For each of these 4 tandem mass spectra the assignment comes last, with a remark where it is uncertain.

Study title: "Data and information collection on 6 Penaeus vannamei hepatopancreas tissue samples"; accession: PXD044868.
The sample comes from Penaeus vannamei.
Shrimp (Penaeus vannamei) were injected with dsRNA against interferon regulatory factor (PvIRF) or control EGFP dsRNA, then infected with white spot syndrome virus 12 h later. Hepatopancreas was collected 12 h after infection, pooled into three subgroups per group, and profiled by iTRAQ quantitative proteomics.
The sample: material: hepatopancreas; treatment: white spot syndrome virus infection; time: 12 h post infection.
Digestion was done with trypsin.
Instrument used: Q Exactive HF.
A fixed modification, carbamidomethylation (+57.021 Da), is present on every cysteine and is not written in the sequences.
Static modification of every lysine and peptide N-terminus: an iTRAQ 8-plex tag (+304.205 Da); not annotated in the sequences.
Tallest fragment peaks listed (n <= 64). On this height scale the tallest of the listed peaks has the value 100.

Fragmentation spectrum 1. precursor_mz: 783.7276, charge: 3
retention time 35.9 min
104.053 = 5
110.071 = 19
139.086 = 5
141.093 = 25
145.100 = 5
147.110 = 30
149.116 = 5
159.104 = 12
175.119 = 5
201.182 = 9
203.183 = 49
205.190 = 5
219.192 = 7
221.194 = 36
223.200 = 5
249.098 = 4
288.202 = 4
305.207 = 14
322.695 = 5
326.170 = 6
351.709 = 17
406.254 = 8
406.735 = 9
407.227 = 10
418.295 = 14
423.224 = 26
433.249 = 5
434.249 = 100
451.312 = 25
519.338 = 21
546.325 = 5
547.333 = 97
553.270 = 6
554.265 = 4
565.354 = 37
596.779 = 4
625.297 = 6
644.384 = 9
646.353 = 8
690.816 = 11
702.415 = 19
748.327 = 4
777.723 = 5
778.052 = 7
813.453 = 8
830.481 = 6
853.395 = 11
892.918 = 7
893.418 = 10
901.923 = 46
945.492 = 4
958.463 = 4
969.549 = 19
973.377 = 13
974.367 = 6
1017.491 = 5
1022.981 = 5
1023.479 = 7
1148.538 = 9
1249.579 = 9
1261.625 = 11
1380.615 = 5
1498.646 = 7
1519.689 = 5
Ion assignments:
| m/z | ion |
|---|---|
| 451.31 | y1+ +K |
| 565.35 | y2+ +N |
| 702.42 | y3+ +H |
| 351.71 | y3++ |
| 830.48 | y4+ +Q |
| 945.49 | y5+ +D |
| 553.27 | y6++ +C |
| 596.78 | y7++ +S |
| 1249.58 | y8+ +G |
| 625.30 | y8++ |
| 1380.62 | y9+ +M |
| 690.82 | y9++ |
| 748.33 | y10++ +D |
| 853.40 | y12++ +PL |
| 901.92 | y13++ +P |
| 958.46 | y14++ +L |
| 434.25 | b1+ +E |
| 547.33 | b2+ +L |
| 644.38 | b3+ +P |
| 969.55 | b6+ +PLD |
| 1519.69 | b11+ |
| 892.92 | b13++ +QH |
| 813.45 | y4-NH3+ |
| 407.23 | y4-NH3++ |
| 893.42 | y13-NH3++ |
| 406.25 | a1+ |
| 519.34 | a2+ |
| 777.72 | prec-H2O+++ |
| 778.05 | prec-NH3+++ |
| 326.17 | internal PLD |
| 423.22 | internal PPLD |
| 104.05 | M immonium |
| 110.07 | H immonium |
Rank 1: ELPPLDMGSCDQHNK (very strong)
Bonds covered: 13 of 14 | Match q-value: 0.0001 | From protein: Uncharacterized protein (C7M84_022160, A0A3R7PF32)

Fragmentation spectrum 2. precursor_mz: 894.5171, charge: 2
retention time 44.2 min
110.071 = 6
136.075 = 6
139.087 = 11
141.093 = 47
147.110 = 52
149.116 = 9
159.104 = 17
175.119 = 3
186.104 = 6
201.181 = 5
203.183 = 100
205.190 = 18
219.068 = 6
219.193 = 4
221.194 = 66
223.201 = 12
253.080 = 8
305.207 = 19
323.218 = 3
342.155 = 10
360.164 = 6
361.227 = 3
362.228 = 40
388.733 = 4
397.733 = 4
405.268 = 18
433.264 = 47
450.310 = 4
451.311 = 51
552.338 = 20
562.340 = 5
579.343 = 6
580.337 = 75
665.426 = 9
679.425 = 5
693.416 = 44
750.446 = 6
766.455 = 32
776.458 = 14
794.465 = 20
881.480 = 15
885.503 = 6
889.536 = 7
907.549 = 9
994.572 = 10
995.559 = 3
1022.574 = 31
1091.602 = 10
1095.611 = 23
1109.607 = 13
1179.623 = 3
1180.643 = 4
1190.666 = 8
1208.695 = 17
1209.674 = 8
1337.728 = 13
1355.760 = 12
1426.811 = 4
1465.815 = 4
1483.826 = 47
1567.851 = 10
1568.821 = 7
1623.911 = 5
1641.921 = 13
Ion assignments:
| m/z | ion |
|---|---|
| 451.31 | y1+ +K |
| 679.43 | y3+ +VE |
| 766.46 | y4+ +S |
| 881.48 | y5+ +D |
| 994.57 | y6+ +L |
| 1095.61 | y7+ +T |
| 1355.76 | y9+ +FI |
| 1426.81 | y10+ +A |
| 362.23 | b1+ +G |
| 433.26 | b2+ +A |
| 580.34 | b3+ +F |
| 693.42 | b4+ +I |
| 794.47 | b5+ +T |
| 907.55 | b6+ +L |
| 1022.57 | b7+ +D |
| 1109.61 | b8+ +S |
| 1337.73 | b10+ +VE |
| 562.34 | y2-H2O+ |
| 776.46 | b5-H2O+ |
| 889.54 | b6-H2O+ |
| 1091.60 | b8-H2O+ |
| 1190.67 | b9-H2O+ |
| 405.27 | a2+ |
| 552.34 | a3+ |
| 665.43 | a4+ |
| 885.50 | prec-H2O++ |
Rank 1: GAFITLDSVEK (very strong)
Bonds covered: 9 of 10 | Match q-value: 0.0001 | From protein: Uncharacterized protein (C7M84_022160, A0A3R7PF32)

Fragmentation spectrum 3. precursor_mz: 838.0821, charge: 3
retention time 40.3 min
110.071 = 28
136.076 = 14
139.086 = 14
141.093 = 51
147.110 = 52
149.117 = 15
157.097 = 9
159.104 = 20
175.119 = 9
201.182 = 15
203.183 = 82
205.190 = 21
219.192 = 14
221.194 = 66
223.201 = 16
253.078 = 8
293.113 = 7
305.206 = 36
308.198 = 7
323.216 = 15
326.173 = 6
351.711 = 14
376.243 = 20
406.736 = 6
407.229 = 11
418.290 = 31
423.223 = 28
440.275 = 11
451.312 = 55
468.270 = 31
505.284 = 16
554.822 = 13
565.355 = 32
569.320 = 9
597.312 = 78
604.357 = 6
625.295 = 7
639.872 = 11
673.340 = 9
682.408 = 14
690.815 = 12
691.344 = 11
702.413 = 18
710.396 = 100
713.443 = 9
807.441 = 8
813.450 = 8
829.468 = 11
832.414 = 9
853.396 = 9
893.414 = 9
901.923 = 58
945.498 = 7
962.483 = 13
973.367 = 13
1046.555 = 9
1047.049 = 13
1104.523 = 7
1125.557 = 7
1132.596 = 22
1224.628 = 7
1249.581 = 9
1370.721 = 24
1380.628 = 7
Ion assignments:
| m/z | ion |
|---|---|
| 451.31 | y1+ +K |
| 565.36 | y2+ +N |
| 702.41 | y3+ +H |
| 351.71 | y3++ |
| 945.50 | y5+ +DQ |
| 1249.58 | y8+ +GSC |
| 625.30 | y8++ |
| 1380.63 | y9+ +M |
| 690.82 | y9++ |
| 853.40 | y12++ +PLD |
| 901.92 | y13++ +P |
| 468.27 | b1+ +Y |
| 597.31 | b2+ +E |
| 710.40 | b3+ +L |
| 807.44 | b4+ +P |
| 1132.60 | b7+ +PLD |
| 813.45 | y4-NH3+ |
| 407.23 | y4-NH3++ |
| 893.41 | y13-NH3++ |
| 440.28 | a1+ |
| 569.32 | a2+ |
| 682.41 | a3+ |
| 832.41 | prec-NH3+++ |
| 423.22 | internal PPLD |
| 110.07 | H immonium |
| 136.08 | Y immonium |
Rank 1: YELPPLDMGSCDQHNK (very strong)
Bonds covered: 10 of 15 | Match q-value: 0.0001 | From protein: Uncharacterized protein (C7M84_022160, A0A3R7PF32)

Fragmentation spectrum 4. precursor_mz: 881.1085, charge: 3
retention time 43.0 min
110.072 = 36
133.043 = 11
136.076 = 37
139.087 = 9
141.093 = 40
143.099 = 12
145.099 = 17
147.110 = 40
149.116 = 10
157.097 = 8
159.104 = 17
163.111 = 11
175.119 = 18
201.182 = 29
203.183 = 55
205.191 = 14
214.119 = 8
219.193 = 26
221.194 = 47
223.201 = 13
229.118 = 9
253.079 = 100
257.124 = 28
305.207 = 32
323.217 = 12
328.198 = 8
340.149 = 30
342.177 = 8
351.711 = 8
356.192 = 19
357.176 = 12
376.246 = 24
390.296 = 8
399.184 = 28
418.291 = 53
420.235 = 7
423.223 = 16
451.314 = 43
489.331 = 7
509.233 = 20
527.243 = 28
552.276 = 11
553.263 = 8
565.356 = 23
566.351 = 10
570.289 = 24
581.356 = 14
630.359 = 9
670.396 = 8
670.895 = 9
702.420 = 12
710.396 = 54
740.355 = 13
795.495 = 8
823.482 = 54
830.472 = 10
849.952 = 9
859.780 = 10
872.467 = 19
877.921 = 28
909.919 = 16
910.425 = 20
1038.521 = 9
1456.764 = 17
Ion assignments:
| m/z | ion |
|---|---|
| 451.31 | y1+ +K |
| 565.36 | y2+ +N |
| 702.42 | y3+ +H |
| 351.71 | y3++ |
| 830.47 | y4+ +Q |
| 553.26 | y6++ +CD |
| 909.92 | y13++ |
| 418.29 | b1+ +L |
| 581.36 | b2+ +Y |
| 710.40 | b3+ +E |
| 823.48 | b4+ +L |
| 877.92 | y13-CH4SO++ |
| 390.30 | a1+ |
| 423.22 | internal PPLD |
| 110.07 | H immonium |
| 133.04 | C(cam) immonium |
| 136.08 | Y immonium |
| 305.21 | cleaved tag |
| 910.43 | y13++ iso1 |
Rank 1: LYELPPLDM[+15.9949]GSCDQHNK (moderate) or LYELP[+15.9949]PLDMGSCDQHNK (very weak) or LYELPP[+15.9949]LDMGSCDQHNK (very weak)
The site of the modification is ambiguous.
From protein: Uncharacterized protein (C7M84_022160, A0A3R7PF32)